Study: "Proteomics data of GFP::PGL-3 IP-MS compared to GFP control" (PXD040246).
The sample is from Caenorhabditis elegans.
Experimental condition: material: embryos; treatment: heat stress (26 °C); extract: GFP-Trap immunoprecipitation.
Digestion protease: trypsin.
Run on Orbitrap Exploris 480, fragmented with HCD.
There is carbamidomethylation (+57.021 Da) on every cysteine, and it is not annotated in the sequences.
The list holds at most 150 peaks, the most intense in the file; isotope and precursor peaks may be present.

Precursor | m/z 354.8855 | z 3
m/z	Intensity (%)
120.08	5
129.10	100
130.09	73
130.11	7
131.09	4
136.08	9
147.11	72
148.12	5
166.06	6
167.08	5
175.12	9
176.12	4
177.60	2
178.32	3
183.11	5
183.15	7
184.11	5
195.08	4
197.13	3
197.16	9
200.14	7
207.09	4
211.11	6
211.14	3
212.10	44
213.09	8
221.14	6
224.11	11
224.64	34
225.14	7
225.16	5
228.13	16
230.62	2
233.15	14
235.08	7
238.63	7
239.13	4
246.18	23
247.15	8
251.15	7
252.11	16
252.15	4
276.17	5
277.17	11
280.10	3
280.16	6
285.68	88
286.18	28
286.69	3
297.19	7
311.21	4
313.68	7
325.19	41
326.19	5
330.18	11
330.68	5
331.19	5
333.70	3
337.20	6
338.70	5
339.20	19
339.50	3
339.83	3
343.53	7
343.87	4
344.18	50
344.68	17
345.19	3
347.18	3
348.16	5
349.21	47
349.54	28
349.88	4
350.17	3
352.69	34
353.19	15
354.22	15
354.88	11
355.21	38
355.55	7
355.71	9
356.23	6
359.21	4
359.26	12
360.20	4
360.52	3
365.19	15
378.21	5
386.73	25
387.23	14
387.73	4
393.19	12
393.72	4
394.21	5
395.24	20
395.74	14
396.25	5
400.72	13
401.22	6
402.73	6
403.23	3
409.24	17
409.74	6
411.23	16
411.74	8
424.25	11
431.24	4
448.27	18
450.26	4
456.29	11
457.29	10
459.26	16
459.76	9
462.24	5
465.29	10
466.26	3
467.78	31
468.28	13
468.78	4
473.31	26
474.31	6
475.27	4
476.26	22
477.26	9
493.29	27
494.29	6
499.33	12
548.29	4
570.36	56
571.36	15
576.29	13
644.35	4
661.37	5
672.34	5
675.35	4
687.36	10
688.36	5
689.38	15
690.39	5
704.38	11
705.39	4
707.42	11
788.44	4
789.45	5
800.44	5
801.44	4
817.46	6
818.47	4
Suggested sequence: KLNHPNIVK
Posterior probability: 99%
Other candidates: -
Modified residues: none
Elemental formula: C48H83N15O12
Calculated monoisotopic mass: 1061.6346 Da
Matched intensity: 67%
Protein: Glycogen synthase kinase-3 (gsk-3, Q9U2Q9)
Position in protein: 83-91
Precursor neutral mass: 1061.635 Da
Residues the ladder does not order: none
Peak annotations: 147.11 is y1 +K | 246.18 is y2 +V | 359.26 is y3 +I | 473.31 is y4 +N | 570.36 is y5 +P | 285.68 is y5^2+ | 707.42 is y6 +H | 411.23 is y7^2+ +N | 467.78 is y8^2+ +L | 493.29 is b4 | 247.15 is b4^2+ | 704.38 is b6 +PN | 352.69 is b6^2+ | 817.46 is b7 +I | 409.24 is b7^2+ | 129.10 is y1-18 | 130.09 is y1-17 | 277.17 is y5-17^2+ | 459.26 is y8-17^2+ | 225.16 is b2-17 | 339.20 is b3-17 | 475.27 is b4-18 | 476.26 is b4-17 | 238.63 is b4-17^2+ | 687.36 is b6-17 | 344.18 is b6-17^2+ | 800.44 is b7-17 | 400.72 is b7-17^2+ | 450.26 is b8-17^2+ | 465.29 is a4 | 349.21 is precursor-17^3+ | 354.88 is precursor^3+ | 184.11 is internal-PN-28 | 200.14 is internal-LN-28 | 212.10 is internal-PN | 224.11 is internal-NH-28 | 228.13 is internal-LN | 252.11 is internal-NH | 325.19 is internal-PNI | 365.19 is internal-LNH | 424.25 is internal-PNIV | 130.11 is y1-18 M+1 | 131.09 is y1-17 M+1 | 148.12 is y1 M+1 | 239.13 is b4-17^2+ M+1 | 286.18 is y5^2+ M+1 | 286.69 is y5^2+ M+2 | 326.19 is internal-PNI M+1 | 344.68 is b6-17^2+ M+1 | 345.19 is b6-17^2+ M+2 | 349.54 is precursor-17^3+ M+1 | 349.88 is precursor-17^3+ M+2 | 353.19 is b6^2+ M+1 | 401.22 is b7-17^2+ M+1 | 409.74 is b7^2+ M+1 | 411.74 is y7^2+ M+1 | 459.76 is y8-17^2+ M+1 | 468.28 is y8^2+ M+1 | 468.78 is y8^2+ M+2 | 474.31 is y4 M+1 | 477.26 is b4-17 M+1 | 494.29 is b4 M+1 | 571.36 is y5 M+1 | 688.36 is b6-17 M+1 | 705.39 is b6 M+1 | 801.44 is b7-17 M+1 | 818.47 is b7 M+1